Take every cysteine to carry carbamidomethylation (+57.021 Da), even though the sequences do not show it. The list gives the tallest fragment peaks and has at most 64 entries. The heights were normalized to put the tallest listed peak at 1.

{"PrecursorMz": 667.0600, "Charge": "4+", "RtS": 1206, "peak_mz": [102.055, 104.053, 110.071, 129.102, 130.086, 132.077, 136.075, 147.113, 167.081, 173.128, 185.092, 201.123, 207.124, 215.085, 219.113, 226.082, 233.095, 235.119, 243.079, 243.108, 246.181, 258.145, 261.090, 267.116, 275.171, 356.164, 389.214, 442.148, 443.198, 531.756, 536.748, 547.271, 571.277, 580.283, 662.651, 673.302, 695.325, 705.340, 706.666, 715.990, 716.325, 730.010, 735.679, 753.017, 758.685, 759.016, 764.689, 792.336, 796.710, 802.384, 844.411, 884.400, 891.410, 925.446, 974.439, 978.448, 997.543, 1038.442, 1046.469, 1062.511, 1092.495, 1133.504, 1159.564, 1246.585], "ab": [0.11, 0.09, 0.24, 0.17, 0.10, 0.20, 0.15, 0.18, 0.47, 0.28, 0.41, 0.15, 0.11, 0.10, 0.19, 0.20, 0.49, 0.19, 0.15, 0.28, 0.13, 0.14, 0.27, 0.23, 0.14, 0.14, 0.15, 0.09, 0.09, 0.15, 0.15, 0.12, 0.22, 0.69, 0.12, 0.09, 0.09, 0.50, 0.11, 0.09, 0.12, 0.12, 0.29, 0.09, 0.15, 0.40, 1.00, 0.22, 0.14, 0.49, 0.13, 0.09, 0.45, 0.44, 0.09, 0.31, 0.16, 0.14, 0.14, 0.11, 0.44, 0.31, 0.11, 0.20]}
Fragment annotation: a1 = 102.055, imm(M) = 104.053, imm(H) = 110.071, y1-H2O = 129.102, y1-NH3 = 130.086, y1 = 147.113, int(LS-CO) = 173.128, int(LS) = 201.123, int(PH-CO) = 207.124, a2 = 233.095, int(PH) = 235.119, b2-H2O = 243.079, int(NQ) = 243.108, y2-NH3 = 258.145, b2 = 261.090, y2 = 275.171, b3-H2O = 356.164, y3 = 389.214, b4-H2O = 443.198, y9(2+) = 531.756, y10-H2O(2+) = 571.277, y10(2+) = 580.283, y12(2+) = 695.325, y18(3+) = 706.666, y19(3+) = 735.679, y20(3+) = 764.689, y21(3+) = 802.384, y8 = 925.446, y9 = 1062.511, y10 = 1159.564
Putative IDs:
1. EMLSSDQRETVTEPHGEVNHNQK (confidence 99%)
Modifications: none; Chemical formula: C108H173N35O42S; Calculated monoisotopic mass: 2664.2198 Da; Mass error: -3.3 ppm; Intensity explained: 51%; Backbone bonds with an ion: 11 of 22; Protein match: Protein PRR14L (PRR14L, Q5THK1); Taxon: Homo sapiens

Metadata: Sample origin: Homo sapiens. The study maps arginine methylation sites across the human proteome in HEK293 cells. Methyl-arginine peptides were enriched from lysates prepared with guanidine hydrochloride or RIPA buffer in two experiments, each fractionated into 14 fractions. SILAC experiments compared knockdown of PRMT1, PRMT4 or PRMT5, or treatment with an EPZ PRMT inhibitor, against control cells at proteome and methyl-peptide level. Protein cleavage by trypsin. Fragmentation | HCD.